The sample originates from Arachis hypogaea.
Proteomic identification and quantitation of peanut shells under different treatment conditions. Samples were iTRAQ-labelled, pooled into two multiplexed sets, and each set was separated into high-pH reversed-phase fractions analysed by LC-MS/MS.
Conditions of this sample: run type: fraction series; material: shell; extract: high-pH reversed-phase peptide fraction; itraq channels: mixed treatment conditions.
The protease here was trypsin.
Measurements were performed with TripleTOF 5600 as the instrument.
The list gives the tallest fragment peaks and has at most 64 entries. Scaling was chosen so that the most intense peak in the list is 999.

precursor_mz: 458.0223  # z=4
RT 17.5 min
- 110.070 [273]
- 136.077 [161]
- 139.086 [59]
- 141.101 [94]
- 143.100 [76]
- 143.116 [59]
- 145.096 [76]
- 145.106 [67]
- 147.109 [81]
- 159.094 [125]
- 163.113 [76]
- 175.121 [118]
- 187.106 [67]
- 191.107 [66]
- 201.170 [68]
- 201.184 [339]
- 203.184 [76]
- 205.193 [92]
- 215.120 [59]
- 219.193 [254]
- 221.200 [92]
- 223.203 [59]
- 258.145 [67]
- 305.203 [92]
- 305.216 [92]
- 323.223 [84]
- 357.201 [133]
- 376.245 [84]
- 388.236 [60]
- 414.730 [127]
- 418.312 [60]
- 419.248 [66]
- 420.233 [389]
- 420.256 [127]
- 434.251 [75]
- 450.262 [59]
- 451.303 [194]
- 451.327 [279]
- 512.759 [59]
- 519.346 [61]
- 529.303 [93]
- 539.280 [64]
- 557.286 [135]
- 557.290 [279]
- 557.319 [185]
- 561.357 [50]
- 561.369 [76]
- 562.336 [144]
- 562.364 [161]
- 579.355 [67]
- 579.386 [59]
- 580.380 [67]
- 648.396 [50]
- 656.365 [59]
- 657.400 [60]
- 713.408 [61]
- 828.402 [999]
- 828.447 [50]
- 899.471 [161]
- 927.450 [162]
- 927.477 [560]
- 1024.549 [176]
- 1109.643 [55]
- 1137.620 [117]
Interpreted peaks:
451.327 y1
579.386 y2
420.233 b1
557.290 b2
656.365 b3
713.408 b4
357.201 b4++
828.402 b5
927.477 b6
1024.549 b7
512.759 b7++
1137.620 b8
561.369 y2-H2O
562.364 y2-NH3
539.280 b2-H2O
529.303 a2
110.070 Imm-H
305.216 intact tag
Possible peptides:
  [iTRAQ8plex]-DHVGDVPLLQK[iTRAQ8plex] (prob. 99%)
Chemical formula: C68[13C]14H137N21[15N]2O23
Theoretical neutral mass: 1828.0668 Da
Error: -3.7 ppm
Backbone bonds with an ion: 10 of 10